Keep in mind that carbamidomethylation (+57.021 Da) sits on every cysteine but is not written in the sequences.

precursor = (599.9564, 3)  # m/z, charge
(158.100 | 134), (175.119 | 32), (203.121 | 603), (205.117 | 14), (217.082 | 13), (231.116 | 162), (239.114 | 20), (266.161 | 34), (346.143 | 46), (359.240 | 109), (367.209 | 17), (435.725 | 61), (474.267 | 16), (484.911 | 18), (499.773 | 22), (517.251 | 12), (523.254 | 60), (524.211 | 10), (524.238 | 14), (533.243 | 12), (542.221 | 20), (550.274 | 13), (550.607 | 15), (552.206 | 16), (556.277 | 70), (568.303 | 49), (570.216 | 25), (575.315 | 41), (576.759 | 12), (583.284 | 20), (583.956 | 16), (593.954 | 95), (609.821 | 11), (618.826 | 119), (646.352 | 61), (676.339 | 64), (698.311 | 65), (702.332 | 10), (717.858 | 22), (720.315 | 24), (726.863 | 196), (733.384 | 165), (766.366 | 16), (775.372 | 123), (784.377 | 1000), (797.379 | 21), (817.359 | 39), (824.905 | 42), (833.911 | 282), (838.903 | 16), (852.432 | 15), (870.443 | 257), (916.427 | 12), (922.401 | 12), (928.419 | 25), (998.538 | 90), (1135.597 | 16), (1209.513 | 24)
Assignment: MVDTDTHKHSATDLAR
Estimated confidence: confident
Mods: none
Error: -0.1 ppm
Intensity explained: 89%
Cleavages seen: 14 of 15
Protein: RIB72 protein (CHLRE_02g091700v5, Q8LKK4)
Position in protein: 452-467
Taxon: Chlamydomonas reinhardtii
Order not fixed by the main ion series: L14-A15
Peak assignments:
* 175.119 = y1
* 203.121 = a2
* 217.082 = DT internal
* 231.116 = b2
* 239.114 = TH internal
* 266.161 = HK internal
* 346.143 = b3
* 359.240 = y3
* 367.209 = THK internal
* 435.725 = y8(2+)
* 474.267 = y4
* 484.911 = y13(3+)
* 499.773 = y9(2+)
* 523.254 = y14(3+)
* 524.238 = b9-18(2+)
* 533.243 = b9(2+)
* 556.277 = y15(3+)
* 568.303 = y10(2+)
* 575.315 = y5
* 576.759 = b10(2+)
* 593.954 = precursor-18(3+)
* 609.821 = y11-18(2+)
* 618.826 = y11(2+)
* 646.352 = y6
* 676.339 = y12(2+)
* 717.858 = y13-18(2+)
* 720.315 = b13(2+)
* 726.863 = y13(2+)
* 733.384 = y7
* 775.372 = y14-18(2+)
* 784.377 = y14(2+)
* 824.905 = y15-18(2+)
* 833.911 = y15(2+)
* 852.432 = y8-18
* 870.443 = y8
* 928.419 = b8
* 998.538 = y9
* 1135.597 = y10

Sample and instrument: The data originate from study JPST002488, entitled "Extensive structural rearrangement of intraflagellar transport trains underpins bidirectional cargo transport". The sample was taken from Chlamydomonas reinhardtii. The study determines the structure of retrograde intraflagellar transport trains in Chlamydomonas cilia using cryo-electron tomography and in situ cross-linking mass spectrometry. Cilia from a temperature-sensitive dynein-2 mutant, shifted to the restrictive temperature to enrich retrograde trains, were cross-linked with DSSO during deciliation. Size-exclusion fractions of the digest were analysed by LC-MS in two independent preparations. Deciliated cilia cross-linked in situ with 1 mM DSSO, acetone precipitated, reduced, alkylated, digested with trypsin/LysC, C18 desalted, fractionated by Superdex 30 size exclusion chromatography; Orbitrap Eclipse LC-MS with FAIMS at several compensation voltages. Sample conditions: strain: CC-4422 (dhc1b-3, mt+); genotype: dhc1b-3 temperature-sensitive dynein-2 heavy chain mutant; material: cilia; treatment: 34 °C for 10 hours, in situ DSSO cross-linking; medium: Tris-acetate-phosphate (TAP); extract: DSSO cross-linked peptides, size exclusion chromatography fraction; fraction: SEC B12. Proteins were cut into peptides with trypsin. Spectra from Orbitrap Eclipse.